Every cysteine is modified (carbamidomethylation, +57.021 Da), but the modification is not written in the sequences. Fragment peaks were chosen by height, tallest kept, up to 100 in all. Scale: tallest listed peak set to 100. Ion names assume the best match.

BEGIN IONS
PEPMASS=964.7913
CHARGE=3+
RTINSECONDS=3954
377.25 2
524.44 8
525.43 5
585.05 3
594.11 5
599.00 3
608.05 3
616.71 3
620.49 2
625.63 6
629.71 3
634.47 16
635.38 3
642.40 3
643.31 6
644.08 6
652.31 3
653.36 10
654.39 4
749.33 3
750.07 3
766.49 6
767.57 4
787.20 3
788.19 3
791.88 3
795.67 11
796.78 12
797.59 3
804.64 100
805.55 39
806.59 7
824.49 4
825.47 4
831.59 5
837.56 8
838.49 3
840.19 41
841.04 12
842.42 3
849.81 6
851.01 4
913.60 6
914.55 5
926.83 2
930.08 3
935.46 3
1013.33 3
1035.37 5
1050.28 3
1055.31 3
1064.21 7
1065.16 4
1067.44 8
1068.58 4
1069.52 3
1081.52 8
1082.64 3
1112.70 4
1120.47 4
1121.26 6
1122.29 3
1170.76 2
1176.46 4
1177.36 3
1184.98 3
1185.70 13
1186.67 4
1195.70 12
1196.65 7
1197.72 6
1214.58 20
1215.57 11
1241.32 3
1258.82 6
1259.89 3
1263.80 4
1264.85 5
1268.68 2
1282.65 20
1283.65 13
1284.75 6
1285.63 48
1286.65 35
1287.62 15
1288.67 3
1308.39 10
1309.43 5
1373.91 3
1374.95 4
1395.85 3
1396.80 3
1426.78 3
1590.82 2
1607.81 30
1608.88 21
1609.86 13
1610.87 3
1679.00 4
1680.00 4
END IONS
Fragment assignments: 377.25 = y3 +VMK, 524.44 = y4 +F, 653.36 = y5 +E, 766.49 = y6 +L, 837.56 = y7 +A, 1081.52 = y9 +DE, 1195.70 = y10 +N, 1282.65 = y11 +S, 1395.85 = y12 +L, 1607.81 = y14 +PD, 804.64 = y14++, 840.19 = y15++ +A, 913.60 = y16++ +F, 1170.76 = y22++, 652.31 = b7, 824.49 = b9 +GD, 1067.44 = b12 +EGG, 1214.58 = b13 +F, 1285.63 = b14 +A, 643.31 = b14++, 1064.21 = b22++, 1308.39 = b26++, 795.67 = y14-H2O++, 796.78 = b17-H2O++, 634.47 = b14-H2O++ or b7-H2O, 654.39 = y5 isotope, 838.49 = y7 isotope, 1068.58 = b12 isotope, 1082.64 = y9 isotope, 1215.57 = b13 isotope, 1283.65 = y11 isotope, 1286.65 = b14 isotope, 1396.80 = y12 isotope, 1608.88 = y14 isotope
Top hit: AGHVTSVGDEGGFAPDLSNDEALEFVMK
Confidence in the match: 0.99
Chemical formula: C125H190N32O45S; Monoisotopic mass: 2891.3284 Da; Precursor mass error: +8.2 ppm; Intensity explained: 60%; Cleavages seen: 16 of 27; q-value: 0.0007; Protein: phosphopyruvate hydratase (eno29, Q9LEK6); Location: 253-280; Measured neutral mass: 2891.352 Da; Order not shown by the fragments: A1-S6, G8-D9, E10-G12, P15-D16, D20-E21, M27-K28

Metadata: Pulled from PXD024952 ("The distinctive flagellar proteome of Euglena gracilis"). The sample was sourced from Euglena gracilis. Sample details: strain: Z1; medium: Hutner's medium; material: flagellar fraction. enzyme=trypsin. How were the spectra acquired? On LTQ Orbitrap Velos, using CID. MS2 resolution: low (0.5 m/z tolerance).